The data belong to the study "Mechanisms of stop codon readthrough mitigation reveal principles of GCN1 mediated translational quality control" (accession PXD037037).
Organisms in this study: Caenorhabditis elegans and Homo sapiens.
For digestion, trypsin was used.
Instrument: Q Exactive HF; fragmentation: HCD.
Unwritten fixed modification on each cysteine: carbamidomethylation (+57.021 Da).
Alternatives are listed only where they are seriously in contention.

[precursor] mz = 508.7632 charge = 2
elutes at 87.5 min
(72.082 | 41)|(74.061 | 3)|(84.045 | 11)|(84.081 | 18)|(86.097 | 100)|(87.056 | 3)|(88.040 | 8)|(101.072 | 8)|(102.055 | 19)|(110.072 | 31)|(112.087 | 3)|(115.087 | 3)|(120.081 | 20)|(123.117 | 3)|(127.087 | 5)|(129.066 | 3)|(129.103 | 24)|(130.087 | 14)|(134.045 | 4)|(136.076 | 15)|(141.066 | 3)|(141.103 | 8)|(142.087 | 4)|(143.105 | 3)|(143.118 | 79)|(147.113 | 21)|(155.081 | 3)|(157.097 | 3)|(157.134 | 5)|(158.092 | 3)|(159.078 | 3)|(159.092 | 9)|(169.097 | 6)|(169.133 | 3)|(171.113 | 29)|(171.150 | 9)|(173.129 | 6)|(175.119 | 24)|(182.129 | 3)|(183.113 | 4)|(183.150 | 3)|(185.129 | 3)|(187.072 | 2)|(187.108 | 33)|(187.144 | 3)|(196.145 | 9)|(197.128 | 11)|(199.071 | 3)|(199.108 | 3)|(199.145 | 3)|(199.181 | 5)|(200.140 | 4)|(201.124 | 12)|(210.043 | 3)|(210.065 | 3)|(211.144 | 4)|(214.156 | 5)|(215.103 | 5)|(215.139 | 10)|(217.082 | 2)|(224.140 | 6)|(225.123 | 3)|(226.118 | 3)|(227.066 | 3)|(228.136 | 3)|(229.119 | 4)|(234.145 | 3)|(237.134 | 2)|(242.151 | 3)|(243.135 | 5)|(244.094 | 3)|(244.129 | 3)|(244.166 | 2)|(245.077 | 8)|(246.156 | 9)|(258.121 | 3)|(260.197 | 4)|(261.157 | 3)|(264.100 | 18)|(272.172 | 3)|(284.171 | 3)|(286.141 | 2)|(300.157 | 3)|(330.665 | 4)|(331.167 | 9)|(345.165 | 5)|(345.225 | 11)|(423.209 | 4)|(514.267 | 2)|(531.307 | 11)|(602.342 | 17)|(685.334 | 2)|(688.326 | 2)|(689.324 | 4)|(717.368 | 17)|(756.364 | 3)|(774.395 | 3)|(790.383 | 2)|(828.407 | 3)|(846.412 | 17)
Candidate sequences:
* GLEDAWVAR | 99%
Modifications: none
Chemical formula: C45H69N13O14
Monoisotopic mass: 1015.5087 Da
Mass error: +3.1 ppm
Cleavages seen: 7 of 8
Precursor neutral mass: 1015.512 Da
Order not fixed by the main ion series: G1-L2
Labelled peaks:
immonium V 72.082
immonium E-H2O 84.045
immonium L/I 86.097
immonium D 88.040
immonium E 102.055
immonium R-NH3 112.087
a2 143.118
y1-NH3 158.092
int DA-CO 159.078
immonium W 159.092
b2 171.113
y1 175.119
int DA 187.072
int LE-CO 215.139
int ED-CO 217.082
int LE-H2O 225.123
int ED-H2O 227.066
int LE 243.135
int ED 245.077
y2 246.156
b3 300.157
y3 345.225
y4 531.307
y5 602.342
y6 717.368
y7-H2O 828.407
y7 846.412